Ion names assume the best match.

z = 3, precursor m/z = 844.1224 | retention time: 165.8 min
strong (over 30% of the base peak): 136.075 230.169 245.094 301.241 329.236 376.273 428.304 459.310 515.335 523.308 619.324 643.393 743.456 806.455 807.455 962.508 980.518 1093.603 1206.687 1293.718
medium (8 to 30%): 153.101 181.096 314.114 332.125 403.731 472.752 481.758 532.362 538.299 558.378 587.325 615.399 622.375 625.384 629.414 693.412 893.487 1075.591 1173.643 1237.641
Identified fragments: y1 +K[+229.1629] = 376.273, y2 +M[+15.9949] = 523.308, y3 +V = 622.375, y4 +A = 693.412, y5 +N = 807.455, y9 = 1237.641, y9^2 = 619.324, b1 +[+229.1629]-V = 329.236, b2 +V = 428.304, b3 +S = 515.335, b4 +Q = 643.393, b5 +Y = 806.455, b6 +S = 893.487, b7 +S = 980.518, b8 +L = 1093.603, b9 +L = 1206.687, b10 +S = 1293.718, y2-CH4SO = 459.310, y3-CH4SO = 558.378, y4-CH4SO = 629.414, y5-CH4SO = 743.456, y9-CH4SO = 1173.643, y9-CH4SO^2 = 587.325, b4-H2O = 625.384, b7-H2O = 962.508, b8-H2O = 1075.591, a1 = 301.241, a4 = 615.399, int(PM[+15.9949]) = 245.094, int(SPM[+15.9949]-H2O) = 314.114, int(SPM[+15.9949]) = 332.125, imm Y = 136.075, intact tag = 230.169
Sequence: [+229.1629]-VVSQYSSLLSPM[+15.9949]SVNAVM[+15.9949]K[+229.1629], near certain
Modified residues: a TMT 6/10/11-plex tag on the N-terminus, oxidation on M12, oxidation on M18 and a TMT 6/10/11-plex tag on K19
Monoisotopic mass: 2529.3588 Da
Mass error: -5.3 ppm
Intensity explained: 92%
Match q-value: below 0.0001
Precursor neutral mass: 2529.345 Da
Residues the ladder does not order: P11-V14

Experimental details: Organisms in this study: Mus musculus and Rattus norvegicus. Digested with trypsin. Mass spectrometer used: Q Exactive HF.